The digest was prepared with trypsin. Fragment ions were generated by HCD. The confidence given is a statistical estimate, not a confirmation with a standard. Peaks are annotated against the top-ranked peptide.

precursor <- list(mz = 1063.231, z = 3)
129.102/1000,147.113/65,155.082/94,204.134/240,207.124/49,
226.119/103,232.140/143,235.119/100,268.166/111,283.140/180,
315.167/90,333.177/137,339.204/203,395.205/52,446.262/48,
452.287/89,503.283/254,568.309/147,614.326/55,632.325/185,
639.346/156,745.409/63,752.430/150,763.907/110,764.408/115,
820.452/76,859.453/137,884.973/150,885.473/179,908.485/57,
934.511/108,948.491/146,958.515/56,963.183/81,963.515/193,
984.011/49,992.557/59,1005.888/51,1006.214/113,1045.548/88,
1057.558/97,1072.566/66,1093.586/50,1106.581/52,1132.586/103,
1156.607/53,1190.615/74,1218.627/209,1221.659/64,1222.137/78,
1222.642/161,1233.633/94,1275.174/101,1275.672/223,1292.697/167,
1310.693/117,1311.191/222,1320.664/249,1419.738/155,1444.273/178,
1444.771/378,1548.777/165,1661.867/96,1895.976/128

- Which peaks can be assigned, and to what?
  {"y1 +K": 147.11, "y2 +G": 204.13, "y3 +E": 333.18, "y4 +L": 446.26, "y5 +G": 503.28, "y6 +E": 632.33, "y7 +I": 745.41, "y8 +N": 859.45, "y9 +V": 958.52, "y10 +S": 1045.55, "y11 +S": 1132.59, "y12 +T": 1233.63, "y13 +S": 1320.66, "y14 +V": 1419.74, "y15 +E": 1548.78, "y16 +L": 1661.87, "y18 +PH": 1895.98, "y18^2": 948.49, "y19^2 +A": 984.01, "y24^2": 1218.63, "y25^2 +I": 1275.17, "y26^2 +A": 1310.69, "y29^2 +PGL": 1444.27, "y29^3": 963.18, "b6": 568.31, "b7 +A": 639.35, "b8 +I": 752.43, "b13": 1221.66, "b14 +A": 1292.70, "b16^2 +PH": 763.91, "b17^2 +L": 820.45, "b18^2 +E": 884.97, "b19^2 +V": 934.51, "b25^2": 1222.14, "y1-H2O": 129.10, "y3-H2O": 315.17, "b3-H2O": 283.14, "b14-NH3": 1275.67, "b23-H2O^2": 1106.58, "b24-NH3^2": 1156.61, "parent-NH3^3": 1057.56, "PG internal": 155.08, "PH-CO internal": 207.12, "PH internal": 235.12, "PGL internal": 268.17, "PGLA internal": 339.20, "PGLAI internal": 452.29, "b16^2+i": 764.41, "b18^2+i": 885.47, "y29^3+i": 963.52, "b25^2+i": 1222.64, "y26^2+i": 1311.19, "y29^2+i": 1444.77}

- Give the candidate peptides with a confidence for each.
  1. GDKPGLAIGGNIQAPHLEVSTSSVNIEGLEGK, probability 99%